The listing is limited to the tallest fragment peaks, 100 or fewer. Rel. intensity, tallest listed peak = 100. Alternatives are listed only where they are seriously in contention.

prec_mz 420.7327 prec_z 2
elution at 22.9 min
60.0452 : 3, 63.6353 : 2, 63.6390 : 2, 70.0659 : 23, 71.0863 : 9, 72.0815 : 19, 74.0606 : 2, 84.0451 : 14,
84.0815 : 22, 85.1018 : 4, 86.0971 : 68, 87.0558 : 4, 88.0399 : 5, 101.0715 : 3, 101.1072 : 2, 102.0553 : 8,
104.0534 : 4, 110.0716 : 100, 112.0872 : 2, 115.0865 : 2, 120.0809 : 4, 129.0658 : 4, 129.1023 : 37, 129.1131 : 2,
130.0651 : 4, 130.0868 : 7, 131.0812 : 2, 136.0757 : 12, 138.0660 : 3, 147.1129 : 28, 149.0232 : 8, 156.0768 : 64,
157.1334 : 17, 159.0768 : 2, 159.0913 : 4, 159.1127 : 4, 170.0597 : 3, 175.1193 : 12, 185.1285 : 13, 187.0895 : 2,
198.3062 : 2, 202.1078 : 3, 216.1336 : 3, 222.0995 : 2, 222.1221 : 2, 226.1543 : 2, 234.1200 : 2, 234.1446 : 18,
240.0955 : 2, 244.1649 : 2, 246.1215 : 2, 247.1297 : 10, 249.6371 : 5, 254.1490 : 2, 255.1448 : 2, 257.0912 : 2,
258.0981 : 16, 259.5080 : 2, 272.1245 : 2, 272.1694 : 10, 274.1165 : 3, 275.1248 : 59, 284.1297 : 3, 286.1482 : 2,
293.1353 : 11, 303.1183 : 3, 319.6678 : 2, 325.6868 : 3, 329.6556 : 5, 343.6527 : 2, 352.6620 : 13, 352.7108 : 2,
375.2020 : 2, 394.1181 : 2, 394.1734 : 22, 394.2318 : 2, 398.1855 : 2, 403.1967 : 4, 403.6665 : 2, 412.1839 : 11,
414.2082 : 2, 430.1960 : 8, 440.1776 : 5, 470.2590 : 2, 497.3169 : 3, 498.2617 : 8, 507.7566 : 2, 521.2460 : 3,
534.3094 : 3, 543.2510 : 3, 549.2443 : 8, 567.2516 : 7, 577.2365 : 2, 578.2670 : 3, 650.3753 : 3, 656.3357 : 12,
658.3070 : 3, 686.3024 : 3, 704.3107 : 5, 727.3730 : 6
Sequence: IASAPEPR (very strong)
Elemental formula: C36H61N11O12
Calculated mass: 839.4501 Da
Intensity explained: 24%
Backbone bonds with an ion: 5 of 7
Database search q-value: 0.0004
Protein: Coiled-coil and C2 domain-containing protein 1A (CC2D1A, Q6P1N0)
Organism: Homo sapiens
Order not fixed by the main ion series: S3-A4, P5-E6
Interpreted peaks: 86.10 imm(L/I), 70.07 imm(P), 157.13 a2, 84.05 imm(E-H2O), 185.13 b2, 656.34 y6, 175.12 y1, 272.17 y2, 102.06 imm(E), 498.26 y4, 727.37 y7, 249.64 y4++, 60.05 imm(S), 254.15 b3-H2O, 255.14 y2-NH3, 112.09 imm(R-NH3), 129.11 imm(R), 319.67 y6-H2O++, 244.16 a3

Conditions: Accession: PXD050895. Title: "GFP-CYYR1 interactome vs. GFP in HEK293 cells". The sample derives from Homo sapiens. The sample: strain: HEK293; material: cell lysate; extract: GFP-Trap affinity pull-down. The protein sample was treated with trypsin for digestion. Instrument = Q Exactive HF-X; fragmentation = HCD.